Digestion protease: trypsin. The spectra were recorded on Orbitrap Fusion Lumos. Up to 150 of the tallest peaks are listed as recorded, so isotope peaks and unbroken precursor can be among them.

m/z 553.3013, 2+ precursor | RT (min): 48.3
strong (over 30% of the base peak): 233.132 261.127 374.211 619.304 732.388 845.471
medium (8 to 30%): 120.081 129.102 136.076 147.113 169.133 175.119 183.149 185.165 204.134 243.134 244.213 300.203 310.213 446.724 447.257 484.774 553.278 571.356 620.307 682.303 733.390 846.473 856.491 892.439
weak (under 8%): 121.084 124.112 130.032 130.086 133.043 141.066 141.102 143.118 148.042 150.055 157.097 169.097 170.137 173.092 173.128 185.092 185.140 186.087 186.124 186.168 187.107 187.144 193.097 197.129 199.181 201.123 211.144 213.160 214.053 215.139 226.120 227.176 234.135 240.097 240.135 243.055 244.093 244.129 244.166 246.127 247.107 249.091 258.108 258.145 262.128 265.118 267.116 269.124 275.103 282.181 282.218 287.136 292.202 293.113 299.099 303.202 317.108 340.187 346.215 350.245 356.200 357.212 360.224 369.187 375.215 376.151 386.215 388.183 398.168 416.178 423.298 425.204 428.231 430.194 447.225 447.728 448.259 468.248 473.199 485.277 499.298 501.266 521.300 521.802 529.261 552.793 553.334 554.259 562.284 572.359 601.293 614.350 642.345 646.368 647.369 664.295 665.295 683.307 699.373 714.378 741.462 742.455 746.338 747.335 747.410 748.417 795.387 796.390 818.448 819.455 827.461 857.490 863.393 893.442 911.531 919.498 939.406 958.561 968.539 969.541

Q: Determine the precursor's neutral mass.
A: 1104.588 Da, where the mass equals 2 times (m/z − 1.00728).

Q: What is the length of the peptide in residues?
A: 11 amino acid residues.

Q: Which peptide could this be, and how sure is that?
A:
  M[Oxidation]ILIGDSGVGK [very high, 99%]

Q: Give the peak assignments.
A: 129.102: y1-H2O | 130.086: y1-NH3 | 147.113: y1 | 157.097: GV internal | 186.124: y2-H2O | 187.107: y2-NH3 | 197.129: b2-CH4SO | 199.181: IL-CO internal | 204.134: y2 | 226.120: SGV-H2O internal | 227.176: IL internal | 233.132: a2 | 234.135: a2 isotope | 244.129: SGV internal | 261.127: b2 | 262.128: b2 isotope | 303.202: y3 | 310.213: b3-CH4SO | 317.108: GDSG internal | 346.215: a3 | 356.200: b3-H2O | 360.224: y4 | 374.211: b3 | 375.215: b3 isotope | 423.298: b4-CH4SO | 447.257: y5 | 448.259: y5 isotope | 521.300: p-CH4SO++ | 521.802: p-CH4SO++ isotope | 562.284: y6 | 601.293: y7-H2O | 619.304: y7 | 620.307: y7 isotope | 714.378: y8-H2O | 732.388: y8 | 733.390: y8 isotope | 827.461: y9-H2O | 845.471: y9 | 846.473: y9 isotope | 958.561: y10

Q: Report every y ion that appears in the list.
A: y1, y2, y3, y4, y5, y6, y7, y8, y9 and y10.

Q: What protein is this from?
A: Ras-related protein Rab-7b (EHI_169280, A0A8U0WP57), residues 13 to 23.

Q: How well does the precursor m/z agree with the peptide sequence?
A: The calculated m/z equals 553.2997; accordingly, the error equals +2.8 ppm.

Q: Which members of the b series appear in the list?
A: b2 and b3.